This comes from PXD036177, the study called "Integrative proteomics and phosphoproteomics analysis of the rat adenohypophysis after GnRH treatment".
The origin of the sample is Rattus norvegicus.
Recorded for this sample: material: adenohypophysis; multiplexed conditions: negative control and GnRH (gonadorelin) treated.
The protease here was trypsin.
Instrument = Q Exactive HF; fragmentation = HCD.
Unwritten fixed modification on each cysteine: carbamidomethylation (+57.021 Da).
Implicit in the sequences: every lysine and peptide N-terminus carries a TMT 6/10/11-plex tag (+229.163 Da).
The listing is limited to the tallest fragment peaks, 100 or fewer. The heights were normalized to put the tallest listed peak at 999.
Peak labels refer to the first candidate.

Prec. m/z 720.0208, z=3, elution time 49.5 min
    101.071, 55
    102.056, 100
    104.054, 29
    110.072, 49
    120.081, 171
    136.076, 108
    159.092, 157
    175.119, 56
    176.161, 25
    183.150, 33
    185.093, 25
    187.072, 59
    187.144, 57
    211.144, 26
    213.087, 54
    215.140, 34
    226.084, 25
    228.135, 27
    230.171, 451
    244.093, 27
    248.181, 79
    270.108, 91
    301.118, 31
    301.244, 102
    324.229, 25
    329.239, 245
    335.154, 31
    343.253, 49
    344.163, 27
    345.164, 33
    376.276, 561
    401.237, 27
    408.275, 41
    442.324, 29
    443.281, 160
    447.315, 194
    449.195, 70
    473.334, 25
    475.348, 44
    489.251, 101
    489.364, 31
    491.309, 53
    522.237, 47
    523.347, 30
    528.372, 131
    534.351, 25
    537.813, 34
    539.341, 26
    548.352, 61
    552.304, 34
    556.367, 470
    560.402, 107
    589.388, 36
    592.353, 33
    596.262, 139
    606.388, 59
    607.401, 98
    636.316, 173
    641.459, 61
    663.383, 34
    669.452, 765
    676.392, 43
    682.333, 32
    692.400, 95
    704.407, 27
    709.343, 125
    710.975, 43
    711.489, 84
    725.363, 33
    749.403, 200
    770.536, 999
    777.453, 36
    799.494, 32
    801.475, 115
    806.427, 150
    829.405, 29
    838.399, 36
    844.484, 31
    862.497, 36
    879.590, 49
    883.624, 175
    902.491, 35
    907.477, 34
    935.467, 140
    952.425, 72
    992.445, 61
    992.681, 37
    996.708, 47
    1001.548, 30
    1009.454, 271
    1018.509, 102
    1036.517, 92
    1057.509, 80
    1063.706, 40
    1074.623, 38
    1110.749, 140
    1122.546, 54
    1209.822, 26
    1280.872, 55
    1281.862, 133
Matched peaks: E immonium 102.056, F immonium 120.081, y1 175.119, intact tag 230.171, int GNE 301.118, y2 335.154, y3 449.195, b3 489.251, y4 596.262, b4 636.316, y5 709.343, b5 749.403, b6 806.427, y6 838.399, a7 907.477, b7 935.467, y7 952.425, y8-NH3 992.445, y8 1009.454, b8-H2O 1018.509, b8 1036.517, y9 1122.546
Sequences that fit:
1) SGDFLGETIGNELFNCR, 99%
Molecular formula: C90[13C]4H145N24[15N]O31S
Monoisotopic mass: 2157.0364 Da
Mass error: +2.0 ppm
Matched intensity: 27%
Backbone bonds with an ion: 14 of 16
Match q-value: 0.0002
From protein: Ubiquitin carboxyl-terminal hydrolase 34 (Usp34, A0A8I5ZVK3)
Residues the ladder does not order: S1-D3